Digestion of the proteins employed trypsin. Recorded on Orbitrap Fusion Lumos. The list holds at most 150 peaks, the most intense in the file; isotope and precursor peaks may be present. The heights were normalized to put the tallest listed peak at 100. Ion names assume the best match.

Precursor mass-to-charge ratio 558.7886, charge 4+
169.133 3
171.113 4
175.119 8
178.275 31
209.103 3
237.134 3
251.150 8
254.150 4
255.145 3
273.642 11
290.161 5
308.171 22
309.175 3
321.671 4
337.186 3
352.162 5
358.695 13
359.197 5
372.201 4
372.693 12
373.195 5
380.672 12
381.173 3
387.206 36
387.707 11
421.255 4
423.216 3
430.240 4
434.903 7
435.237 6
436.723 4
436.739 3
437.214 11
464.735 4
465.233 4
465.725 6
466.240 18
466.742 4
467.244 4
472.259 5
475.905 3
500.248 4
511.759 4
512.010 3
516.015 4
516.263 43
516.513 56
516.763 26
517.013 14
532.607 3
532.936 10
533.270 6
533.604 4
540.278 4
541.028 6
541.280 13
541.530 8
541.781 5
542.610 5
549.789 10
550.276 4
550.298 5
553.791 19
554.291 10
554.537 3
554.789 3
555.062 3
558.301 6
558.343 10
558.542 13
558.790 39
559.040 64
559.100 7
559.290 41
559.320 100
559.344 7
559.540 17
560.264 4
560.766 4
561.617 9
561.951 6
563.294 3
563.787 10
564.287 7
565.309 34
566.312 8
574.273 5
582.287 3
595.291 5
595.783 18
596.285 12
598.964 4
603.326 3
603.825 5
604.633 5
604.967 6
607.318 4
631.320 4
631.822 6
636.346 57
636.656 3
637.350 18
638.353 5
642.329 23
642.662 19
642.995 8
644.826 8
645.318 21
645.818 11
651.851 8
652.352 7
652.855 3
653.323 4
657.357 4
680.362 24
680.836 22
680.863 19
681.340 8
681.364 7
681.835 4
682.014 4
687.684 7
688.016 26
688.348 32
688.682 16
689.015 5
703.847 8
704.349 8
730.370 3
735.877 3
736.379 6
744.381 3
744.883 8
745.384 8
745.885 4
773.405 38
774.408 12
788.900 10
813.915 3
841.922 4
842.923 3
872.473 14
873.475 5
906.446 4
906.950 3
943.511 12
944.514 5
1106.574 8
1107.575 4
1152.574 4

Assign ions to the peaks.
175.119: y1 | 466.240: y3 | 565.309: y4 | 636.346: y5 | 773.405: y6 | 387.206: y6(2+) | 872.473: y7 | 436.739: y7(2+) | 943.511: y8 | 472.259: y8(2+) | 1106.574: y9 | 553.791: y9(2+) | 603.326: y10(2+) | 651.851: y11(2+) | 434.903: y11(3+) | 680.362: y12(2+) | 744.883: y13(2+) | 542.610: y14(3+) | 841.922: y15(2+) | 561.617: y15(3+) | 906.446: y16(2+) | 604.633: y16(3+) | 642.329: y17(3+) | 688.016: y18(3+) | 516.263: y18(4+) | 541.028: y19(4+) | 171.113: b2 | 308.171: b3 | 421.255: b4 | 550.298: b5 | 607.318: b6 | 744.381: b7 | 372.693: b7(2+) | 437.214: b8(2+) | 465.725: b9(2+) | 563.787: b11(2+) | 645.318: b12(2+) | 680.836: b13(2+) | 730.370: b14(2+) | 532.936: b15(3+) | 735.877: y13-H2O(2+) | 290.161: b3-H2O | 554.537: precursor-NH3(4+) | 558.790: precursor(4+) | 209.103: HA internal | 237.134: VH internal | 251.150: HL internal | 254.150: GPV internal | 309.175: b3 13C | 373.195: b7(2+) 13C | 387.707: y6(2+) 13C | 435.237: y11(3+) 13C | 467.244: y3 13C | 516.513: y18(4+) 13C | 516.763: y18(4+) 13C2 | 517.013: y18(4+) 13C3 | 533.270: b15(3+) 13C | 533.604: b15(3+) 13C2 | 541.280: y19(4+) 13C | 541.530: y19(4+) 13C2 | 541.781: y19(4+) 13C3 | 554.291: y9(2+) 13C | 554.789: precursor-NH3(4+) 13C | 559.040: precursor(4+) 13C | 559.290: precursor(4+) 13C2 | 559.540: precursor(4+) 13C3 | 561.951: y15(3+) 13C | 564.287: b11(2+) 13C | 566.312: y4 13C | 603.825: y10(2+) 13C | 604.967: y16(3+) 13C | 637.350: y5 13C | 638.353: y5 13C2 | 642.662: y17(3+) 13C | 642.995: y17(3+) 13C2 | 645.818: b12(2+) 13C | 652.352: y11(2+) 13C | 652.855: y11(2+) 13C2 | 680.863: y12(2+) 13C | 681.340: b13(2+) 13C | 681.364: y12(2+) 13C2 | 681.835: b13(2+) 13C2 | 688.348: y18(3+) 13C | 688.682: y18(3+) 13C2 | 689.015: y18(3+) 13C3 | 736.379: y13-H2O(2+) 13C | 745.384: y13(2+) 13C | 745.885: y13(2+) 13C2 | 774.408: y6 13C | 873.475: y7 13C | 906.950: y16(2+) 13C | 944.514: y8 13C | 1107.575: y9 13C

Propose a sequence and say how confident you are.
AVHLQ[Deamidated]GHEGPVYAVHAVYQR (near certain, 99%)